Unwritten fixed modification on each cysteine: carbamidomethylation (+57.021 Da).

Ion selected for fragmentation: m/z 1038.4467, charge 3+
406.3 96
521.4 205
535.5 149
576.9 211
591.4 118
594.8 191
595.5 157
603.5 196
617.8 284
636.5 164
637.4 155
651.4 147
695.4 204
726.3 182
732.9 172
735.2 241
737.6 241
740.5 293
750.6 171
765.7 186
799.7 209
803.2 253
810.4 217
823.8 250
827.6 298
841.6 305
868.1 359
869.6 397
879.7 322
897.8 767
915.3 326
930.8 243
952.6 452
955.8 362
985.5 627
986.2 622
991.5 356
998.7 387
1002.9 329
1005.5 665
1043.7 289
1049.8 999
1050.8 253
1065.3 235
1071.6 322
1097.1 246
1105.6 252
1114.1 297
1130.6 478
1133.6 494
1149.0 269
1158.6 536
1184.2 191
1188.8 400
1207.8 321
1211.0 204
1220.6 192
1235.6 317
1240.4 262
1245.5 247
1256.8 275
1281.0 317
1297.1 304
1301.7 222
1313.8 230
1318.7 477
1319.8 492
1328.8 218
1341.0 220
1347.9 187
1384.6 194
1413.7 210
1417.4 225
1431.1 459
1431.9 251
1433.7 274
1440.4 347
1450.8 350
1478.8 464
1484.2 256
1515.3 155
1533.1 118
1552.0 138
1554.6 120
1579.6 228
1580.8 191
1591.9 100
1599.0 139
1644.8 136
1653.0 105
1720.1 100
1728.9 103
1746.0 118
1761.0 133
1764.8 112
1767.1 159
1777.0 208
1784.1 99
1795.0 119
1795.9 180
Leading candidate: NHSSASFSSSITINTTCCSSSSS[Formyl]SSSSLSK - 0.25; or NHSSASFSSSITINTTCCSSS[Formyl]SSSSSSLSK - 0.20; or NHSSASFSSSITINTTCCSSSSSSS[Formyl]SSLSK - 0.10; or NHSSASFSSSITINTTCCSS[Formyl]SSSSSSSLSK - 0.10
Same sequence; the site is what is uncertain.
Peak identities, taking the likeliest candidate:
  521.4 y(5)
  695.4 y(7)
  810.4 y(8)
  1071.6 y(11)
  1158.6 y(12)
  1318.7 y(13)
  1478.8 y(14)
  1579.6 y(15)
  1149.0 y(22)^2
  1105.6 b(11)
  1319.8 b(13)
  1433.7 b(14)
  1795.9 b(17)
  1297.1 b(25)^2
  1341.0 b(26)^2
  1484.2 b(29)^2
  591.4 y(6)-17
  1256.8 y(24)-18^2
  1301.7 b(13)-18
  1580.8 y(15) M+1

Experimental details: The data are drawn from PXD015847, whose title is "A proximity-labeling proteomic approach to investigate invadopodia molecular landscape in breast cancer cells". Taxon: Homo sapiens. Sample conditions: strain: MDA-MB-231; material: cells; extract: avidin pulldown of biotinylated proteins. The protein sample was treated with trypsin for digestion. The data come from LTQ Orbitrap Velos. Fragment m/z values are accurate only to about 0.5.